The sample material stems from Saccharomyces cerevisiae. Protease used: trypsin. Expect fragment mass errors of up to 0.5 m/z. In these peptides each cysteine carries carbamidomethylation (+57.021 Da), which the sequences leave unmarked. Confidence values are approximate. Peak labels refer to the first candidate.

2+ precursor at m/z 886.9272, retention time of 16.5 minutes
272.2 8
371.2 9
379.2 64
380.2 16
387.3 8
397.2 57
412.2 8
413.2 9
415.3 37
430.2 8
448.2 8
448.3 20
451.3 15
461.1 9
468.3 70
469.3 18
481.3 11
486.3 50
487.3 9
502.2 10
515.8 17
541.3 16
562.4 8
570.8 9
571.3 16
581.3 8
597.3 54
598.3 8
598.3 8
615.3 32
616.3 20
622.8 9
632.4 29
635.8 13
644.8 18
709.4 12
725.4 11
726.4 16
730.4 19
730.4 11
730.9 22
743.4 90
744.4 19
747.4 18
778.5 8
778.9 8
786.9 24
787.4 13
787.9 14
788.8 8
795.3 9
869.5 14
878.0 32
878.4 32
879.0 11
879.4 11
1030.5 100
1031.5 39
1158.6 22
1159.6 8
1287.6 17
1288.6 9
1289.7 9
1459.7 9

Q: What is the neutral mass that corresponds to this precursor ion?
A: Multiplying (m/z − 1.00728) by 2 gives a neutral mass of 1771.840 Da.

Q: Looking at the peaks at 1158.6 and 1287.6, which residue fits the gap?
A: The gap comes to 129.0. The residue that fits is glutamate (E), residue mass 129.0.

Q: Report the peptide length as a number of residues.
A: Length: 16 residues.

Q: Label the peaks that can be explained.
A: 448.3 [y3], 747.4 [y6], 1030.5 [y9], 515.8 [y9^2], 1158.6 [y10], 1287.6 [y11], 1459.7 [y13], 786.9 [y14^2], 415.3 [b4], 486.3 [b5], 615.3 [b6], 743.4 [b7], 430.2 [y3-H2O], 397.2 [b4-H2O], 468.3 [b5-H2O], 597.3 [b6-H2O], 725.4 [b7-H2O], 726.4 [b7-NH3], 387.3 [a4], 730.4 [y6-NH3 or y13^2], 878.0 [precursor-H2O^2], 469.3 [b5-H2O+i], 487.3 [b5+i], 598.3 [b6-H2O+i], 744.4 [b7+i], 1031.5 [y9+i], 1159.6 [y10+i], 1288.6 [y11+i]

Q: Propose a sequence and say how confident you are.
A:
- EALTAEQPDAGELSWR - 0.99

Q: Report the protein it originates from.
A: Nucleus-vacuole junction protein 1 (NVJ1, P38881), residues 62 to 77.